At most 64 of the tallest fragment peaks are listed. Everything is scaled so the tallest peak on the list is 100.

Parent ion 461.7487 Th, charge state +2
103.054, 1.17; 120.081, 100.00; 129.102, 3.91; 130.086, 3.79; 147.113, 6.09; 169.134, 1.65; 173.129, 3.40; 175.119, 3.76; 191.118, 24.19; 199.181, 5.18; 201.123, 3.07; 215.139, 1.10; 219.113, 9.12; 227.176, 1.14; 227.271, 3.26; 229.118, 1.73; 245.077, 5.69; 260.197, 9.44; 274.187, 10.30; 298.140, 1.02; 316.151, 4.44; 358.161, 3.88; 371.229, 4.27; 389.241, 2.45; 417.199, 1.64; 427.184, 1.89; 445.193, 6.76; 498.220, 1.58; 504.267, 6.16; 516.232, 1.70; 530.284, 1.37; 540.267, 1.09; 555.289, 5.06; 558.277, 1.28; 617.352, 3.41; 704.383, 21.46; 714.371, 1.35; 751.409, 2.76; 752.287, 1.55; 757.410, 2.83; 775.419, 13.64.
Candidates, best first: {"FASLDELK": "99%"}
Precursor error: +2.3 ppm; Matched intensity: 83%; Bond coverage: 7 of 7; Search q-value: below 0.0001; Order taken from the database: none
Peak assignments: y1 (147.113), y2 (260.197), y3 (389.241), y4 (504.267), y5 (617.352), y6 (704.383), y7 (775.419), b2 (219.113), y1-H2O (129.102), y1-NH3 (130.086), y3-H2O (371.229), y7-H2O (757.410), a2 (191.118), internal-SL-CO (173.129), internal-SL (201.123), internal-LD (229.118), internal-DE (245.077), internal-SLD-H2O (298.140), internal-SLD (316.151), internal-LDE (358.161), internal-SLDE (445.193), imm. F (120.081)

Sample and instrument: Enzymatic digestion was performed using trypsin. Note that fragmentation was by HCD.